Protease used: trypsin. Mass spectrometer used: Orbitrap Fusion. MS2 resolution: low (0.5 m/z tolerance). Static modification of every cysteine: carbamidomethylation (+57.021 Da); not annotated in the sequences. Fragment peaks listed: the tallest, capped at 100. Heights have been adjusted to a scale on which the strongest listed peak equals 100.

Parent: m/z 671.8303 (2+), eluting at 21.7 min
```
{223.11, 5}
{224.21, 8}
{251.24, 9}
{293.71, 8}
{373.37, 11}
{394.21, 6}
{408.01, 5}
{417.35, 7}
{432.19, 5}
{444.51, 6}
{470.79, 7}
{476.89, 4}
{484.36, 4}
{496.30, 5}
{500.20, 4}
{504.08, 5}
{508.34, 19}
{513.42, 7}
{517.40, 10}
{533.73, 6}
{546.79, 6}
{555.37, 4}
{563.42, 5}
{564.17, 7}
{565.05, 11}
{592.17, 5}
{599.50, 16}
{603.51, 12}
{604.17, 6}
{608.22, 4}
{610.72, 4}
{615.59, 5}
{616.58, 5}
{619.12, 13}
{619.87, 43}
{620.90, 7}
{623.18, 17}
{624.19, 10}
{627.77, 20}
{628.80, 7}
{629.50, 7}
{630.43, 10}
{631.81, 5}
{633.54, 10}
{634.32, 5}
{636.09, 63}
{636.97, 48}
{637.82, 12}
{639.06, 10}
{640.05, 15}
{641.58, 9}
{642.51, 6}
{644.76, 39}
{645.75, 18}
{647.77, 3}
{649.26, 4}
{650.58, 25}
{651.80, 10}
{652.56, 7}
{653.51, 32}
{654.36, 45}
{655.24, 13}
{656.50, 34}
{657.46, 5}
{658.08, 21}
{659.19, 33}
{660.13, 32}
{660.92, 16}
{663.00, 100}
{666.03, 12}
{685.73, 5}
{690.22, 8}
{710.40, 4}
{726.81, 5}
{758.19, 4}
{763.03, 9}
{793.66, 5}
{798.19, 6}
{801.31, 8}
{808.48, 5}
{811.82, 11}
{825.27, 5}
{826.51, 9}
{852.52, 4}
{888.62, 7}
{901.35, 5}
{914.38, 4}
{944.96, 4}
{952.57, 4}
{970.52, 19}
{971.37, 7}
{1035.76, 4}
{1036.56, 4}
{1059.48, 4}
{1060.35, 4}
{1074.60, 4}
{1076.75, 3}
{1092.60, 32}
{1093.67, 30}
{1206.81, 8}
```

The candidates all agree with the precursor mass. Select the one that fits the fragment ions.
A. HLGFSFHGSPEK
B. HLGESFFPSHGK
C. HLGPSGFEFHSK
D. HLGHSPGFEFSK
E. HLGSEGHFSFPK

Candidate A: HLGFSFHGSPEK.

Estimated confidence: 0.99
Peak identities:
- a2, 223.11
- b2, 251.24
- y3, 373.37
- y5-17, 500.20
- y5, 517.40
- y11(2+), 603.51
- y6, 654.36
- y6+i, 655.24
- parent-18(2+), 663.00
- y7, 801.31
- b7-18, 808.48
- b7, 826.51
- b9-18, 952.57
- b9, 970.52
- b9+i, 971.37
- y10-18, 1074.60
- y10, 1092.60